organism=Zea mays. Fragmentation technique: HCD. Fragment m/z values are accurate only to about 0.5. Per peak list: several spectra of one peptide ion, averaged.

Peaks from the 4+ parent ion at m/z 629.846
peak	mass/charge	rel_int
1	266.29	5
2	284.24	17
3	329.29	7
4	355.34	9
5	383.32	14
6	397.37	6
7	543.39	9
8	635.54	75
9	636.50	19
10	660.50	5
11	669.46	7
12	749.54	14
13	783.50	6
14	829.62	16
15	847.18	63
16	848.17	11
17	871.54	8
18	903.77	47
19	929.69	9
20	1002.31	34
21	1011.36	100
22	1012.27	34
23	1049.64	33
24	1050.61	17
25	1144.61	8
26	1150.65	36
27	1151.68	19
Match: IVLGIGSAIEYLHTGDQNPILHR
Chance of being right: 90%
Modifications: none | Theoretical neutral mass: 2515.3547 Da | Cleavages seen: 8 of 22 | Residues whose order the peaks leave open: I1-G4, G6-A8, E10-H13, G15-Q17, P19-R23
Ion assignments: a4 (355.34), b4 (383.32), y5 (635.54), y5 isotope (636.50), y6 (749.54), y14 2+ (847.18), y15 2+ (903.77), y18-H2O 2+ (1002.31), y18 2+ (1011.36), y9 (1049.64), y9 isotope (1050.61), y10 (1150.65), y10 isotope (1151.68)